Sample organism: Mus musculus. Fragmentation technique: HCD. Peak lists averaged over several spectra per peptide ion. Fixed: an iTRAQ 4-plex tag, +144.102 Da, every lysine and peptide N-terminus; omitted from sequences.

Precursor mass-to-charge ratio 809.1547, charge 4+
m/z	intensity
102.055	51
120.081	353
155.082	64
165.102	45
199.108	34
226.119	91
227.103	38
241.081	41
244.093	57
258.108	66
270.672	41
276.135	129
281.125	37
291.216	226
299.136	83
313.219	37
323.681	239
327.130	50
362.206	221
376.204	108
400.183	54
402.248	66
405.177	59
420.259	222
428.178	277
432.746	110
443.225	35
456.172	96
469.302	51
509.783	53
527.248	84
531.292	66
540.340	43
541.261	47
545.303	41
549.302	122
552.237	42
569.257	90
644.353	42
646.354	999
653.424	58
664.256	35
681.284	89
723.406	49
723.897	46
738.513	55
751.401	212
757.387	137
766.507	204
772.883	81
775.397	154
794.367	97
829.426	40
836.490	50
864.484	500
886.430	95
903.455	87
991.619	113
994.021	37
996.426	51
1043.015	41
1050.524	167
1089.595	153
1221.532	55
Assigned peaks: 646.354 y4, 864.484 b6, 120.081 imm. F, 428.178 int. PSNE, 323.681 y4^2, 291.216 y1, 420.259 y2, 751.401 b5, 766.507 b6-H3PO4, 1050.524 y7, 775.397 y5, 1089.595 b9, 757.387 y5-H2O, 276.135 int. FQ, 549.302 y3, 991.619 b9-H3PO4, 432.746 b6^2, 376.204 b5^2, 456.172 int. PDNE, 886.430 y6-NH3, 226.119 int. PGA, 569.257 int. PDNEL, 903.455 y6, 527.248 int. PSNEV, 299.136 int. PSN, 772.883 b13^2, 258.108 int. QE, 402.248 y2-H2O, 531.292 y3-H2O, 155.082 int. PG, 405.177 int. FQE, 653.424 b5-H3PO4, 244.093 int. NE, 509.783 b8^2, 469.302 b3-H3PO4, 102.055 imm. E, 327.130 int. PDN, 836.490 a6, 723.406 a5, 723.897 b13-H3PO4^2, 540.340 b4-H3PO4, 552.237 int. PGAPDN, 1043.015 b18^2, 270.672 b4-H3PO4^2, 545.303 b9^2, 829.426 b14^2, 227.103 int. EP, 994.021 b18-H3PO4^2, 281.125 int. PSN-H2O, 443.225 y6-H2O^2, 199.108 int. EP-CO
ID: RVS(+79.97)AILPGAPDNELPSNEVFQEPEEK (confidence 99%)
PTMs: phosphorylation on S3
Elemental formula: C133[13C]6H222N35[15N]2O49P
Theoretical neutral mass: 3232.5897 Da
Species: Mus musculus
Order not fixed by the main ion series: R1-I5, P7-G8, P10-E13, P15-E18